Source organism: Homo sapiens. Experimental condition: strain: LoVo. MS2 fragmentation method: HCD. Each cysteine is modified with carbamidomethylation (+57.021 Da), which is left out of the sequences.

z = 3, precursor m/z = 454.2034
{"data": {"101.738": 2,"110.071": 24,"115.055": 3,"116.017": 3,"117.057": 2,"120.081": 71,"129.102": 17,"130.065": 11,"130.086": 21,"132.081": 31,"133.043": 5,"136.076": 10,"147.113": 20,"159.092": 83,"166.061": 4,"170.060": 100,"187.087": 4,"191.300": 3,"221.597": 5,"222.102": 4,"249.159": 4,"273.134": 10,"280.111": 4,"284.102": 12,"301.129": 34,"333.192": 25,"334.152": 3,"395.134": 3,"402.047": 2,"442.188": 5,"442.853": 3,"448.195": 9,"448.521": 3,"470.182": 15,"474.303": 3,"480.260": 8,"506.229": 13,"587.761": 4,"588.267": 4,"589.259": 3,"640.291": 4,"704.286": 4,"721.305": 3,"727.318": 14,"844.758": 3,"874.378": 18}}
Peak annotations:
159.09,imm. W
120.08,imm. F
301.13,YH internal
333.19,y2
110.07,imm. H
130.09,y1-NH3
147.11,y1
129.10,y1-H2O
727.32,y5
506.23,y7 2+
136.08,imm. Y
273.13,YH-CO internal
448.20,precursor-H2O 3+
480.26,y3
133.04,imm. C(cam)
588.27,y8 2+ isotope
587.76,y8 2+
640.29,y4
448.52,precursor-NH3 3+
721.31,b5
334.15,FW internal
Interpretation: WYHFSCFWK 99%
Bonds covered: 7 of 8
Measured neutral mass: 1359.588 Da
Stretches of unproven order: H3-F4